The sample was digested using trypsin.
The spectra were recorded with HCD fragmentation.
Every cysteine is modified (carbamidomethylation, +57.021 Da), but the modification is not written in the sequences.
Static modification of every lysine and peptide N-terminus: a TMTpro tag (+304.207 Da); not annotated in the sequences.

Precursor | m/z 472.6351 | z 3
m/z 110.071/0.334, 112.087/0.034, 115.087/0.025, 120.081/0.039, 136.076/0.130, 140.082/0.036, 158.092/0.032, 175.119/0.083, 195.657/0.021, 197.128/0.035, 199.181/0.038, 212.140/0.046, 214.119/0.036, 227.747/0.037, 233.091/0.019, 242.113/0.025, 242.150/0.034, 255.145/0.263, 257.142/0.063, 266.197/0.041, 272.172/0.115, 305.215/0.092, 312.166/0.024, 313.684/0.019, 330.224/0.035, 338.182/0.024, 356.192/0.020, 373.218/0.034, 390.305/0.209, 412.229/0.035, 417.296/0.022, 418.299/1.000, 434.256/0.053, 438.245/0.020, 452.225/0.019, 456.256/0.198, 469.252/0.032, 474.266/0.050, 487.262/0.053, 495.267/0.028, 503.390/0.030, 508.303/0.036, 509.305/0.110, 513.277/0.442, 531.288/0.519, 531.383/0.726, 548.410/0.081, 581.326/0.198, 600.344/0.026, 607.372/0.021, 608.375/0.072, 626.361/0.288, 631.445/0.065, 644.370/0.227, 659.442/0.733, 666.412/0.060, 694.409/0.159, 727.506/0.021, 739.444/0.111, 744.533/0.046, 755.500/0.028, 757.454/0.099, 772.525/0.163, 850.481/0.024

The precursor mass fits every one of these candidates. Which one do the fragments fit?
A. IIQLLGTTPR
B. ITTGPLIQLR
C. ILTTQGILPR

The answer is IIQLLGTTPR, option A. How many b and y ions does each candidate match? 11 for A, 2 for B and 4 for C.

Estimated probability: 0.99
Peak labels: immonium R-NH3 112.087 | y(1)-NH3 158.092 | y(1) 175.119 | internal IQ 242.150 | y(2)-NH3 255.145 | y(5)-H2O²⁺ 257.142 | y(2) 272.172 | intact tag 305.215 | y(6)-H2O²⁺ 313.684 | y(3)-NH3 356.192 | y(3) 373.218 | a(1) 390.305 | b(1) 418.299 | y(8)-H2O²⁺ 434.256 | y(4)-H2O 456.256 | y(4) 474.266 | a(2) 503.390 | y(5)-H2O 513.277 | y(5) 531.288 | b(2) 531.383 | y(6)-H2O 626.361 | a(3) 631.445 | y(6) 644.370 | b(3) 659.442 | y(7)-H2O 739.444 | a(4) 744.533 | b(4)-NH3 755.500 | y(7) 757.454 | b(4) 772.525